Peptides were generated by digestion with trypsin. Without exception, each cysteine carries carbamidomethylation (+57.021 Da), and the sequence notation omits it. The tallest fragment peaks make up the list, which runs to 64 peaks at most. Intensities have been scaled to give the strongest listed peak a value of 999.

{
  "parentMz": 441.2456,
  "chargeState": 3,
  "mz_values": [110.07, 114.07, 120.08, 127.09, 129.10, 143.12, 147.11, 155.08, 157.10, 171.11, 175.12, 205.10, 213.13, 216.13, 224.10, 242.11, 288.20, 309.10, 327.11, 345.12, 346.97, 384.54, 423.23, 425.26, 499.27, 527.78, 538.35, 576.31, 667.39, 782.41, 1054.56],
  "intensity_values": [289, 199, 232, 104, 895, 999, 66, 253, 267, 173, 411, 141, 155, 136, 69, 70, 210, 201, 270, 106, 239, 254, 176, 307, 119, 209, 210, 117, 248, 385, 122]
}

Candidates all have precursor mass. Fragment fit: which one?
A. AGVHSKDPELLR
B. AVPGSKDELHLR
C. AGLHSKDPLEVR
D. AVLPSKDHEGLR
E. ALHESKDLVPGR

B, AVPGSKDELHLR. The b and y ion matches total 2 for A, 12 for B, 1 for C, 4 for D and 1 for E.

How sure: near certain, 99%
Explained peaks: a(2)+ (143.12) | y(1)+ (175.12) | y(6)+ (782.41) | y(3)+ (425.26) | imm. H (110.07) | y(10)+++ (384.54) | int(PG) (155.08) | y(5)+ (667.39) | y(4)+ (538.35) | y(2)+ (288.20) | y(9)++ (527.78) | b(2)+ (171.11) | y(3)++ (213.13) | int(SK) (216.13) | y(9)+ (1054.56) | y(8)++ (499.27) | y(10)++ (576.31) | int(PG-CO) (127.09) | int(PGS) (242.11) | int(PGS-H2O) (224.10)